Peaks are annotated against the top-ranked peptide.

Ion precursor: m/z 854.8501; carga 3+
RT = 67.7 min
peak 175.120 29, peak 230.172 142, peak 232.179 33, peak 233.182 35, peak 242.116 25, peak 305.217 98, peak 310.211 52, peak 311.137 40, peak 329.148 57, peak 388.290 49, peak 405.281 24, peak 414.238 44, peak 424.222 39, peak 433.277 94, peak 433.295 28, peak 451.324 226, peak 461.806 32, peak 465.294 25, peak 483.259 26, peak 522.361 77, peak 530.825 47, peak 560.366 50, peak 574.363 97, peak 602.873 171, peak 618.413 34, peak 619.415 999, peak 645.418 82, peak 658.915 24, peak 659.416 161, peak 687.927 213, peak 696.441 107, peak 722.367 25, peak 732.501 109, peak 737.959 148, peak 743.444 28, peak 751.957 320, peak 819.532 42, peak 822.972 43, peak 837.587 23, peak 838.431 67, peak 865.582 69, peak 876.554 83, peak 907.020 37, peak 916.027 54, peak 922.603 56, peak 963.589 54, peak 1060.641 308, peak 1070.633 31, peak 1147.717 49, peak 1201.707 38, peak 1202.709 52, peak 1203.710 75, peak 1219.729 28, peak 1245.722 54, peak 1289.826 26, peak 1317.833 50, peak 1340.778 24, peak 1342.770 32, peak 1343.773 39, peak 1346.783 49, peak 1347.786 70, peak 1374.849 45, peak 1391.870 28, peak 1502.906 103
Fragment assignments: 451.324 y1, 522.361 y2, 619.415 y3, 310.211 y3++, 732.501 y4, 819.532 y5, 876.554 y6, 963.589 y7, 1060.641 y8, 530.825 y8++, 1245.722 y10, 433.277 b1, 865.582 b2, 433.295 b2++, 922.603 b3, 461.806 b3++, 1147.717 b5, 574.363 b5++, 602.873 b6++, 1317.833 b7, 659.416 b7++, 1374.849 b8, 687.927 b8++, 1502.906 b9, 751.957 b9++, 916.027 b13++, 743.444 b9-NH3++, 907.020 b13-H2O++, 405.281 a1, 837.587 a2, 1289.826 a7, 242.116 int PSG, 329.148 int PSGS, 305.217 intact tag
Rank 1: (+304.21)-QK(+304.21)GPQGLGQPSGSLPAK(+304.21)
Confidence: 0.99
Elemental formula: C95[13C]21H195N25[15N]6O32
Theoretical neutral mass: 2561.5111 Da
Matched intensity: 72%
Cleavages seen: 15 of 16
From protein: Protein bassoon (Bsn, O88737)
Position in protein: 554-570
Species: Mus musculus
Order not shown by the fragments: P4-Q5

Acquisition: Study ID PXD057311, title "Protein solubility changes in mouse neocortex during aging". Biological source: Mus musculus. Recorded for this sample: run type: fraction series; material: neocortex; fraction: basic pH fraction 20. Proteins were subjected to digestion with trypsin. Peptides were fragmented with HCD and the spectra were recorded on Orbitrap Exploris 480.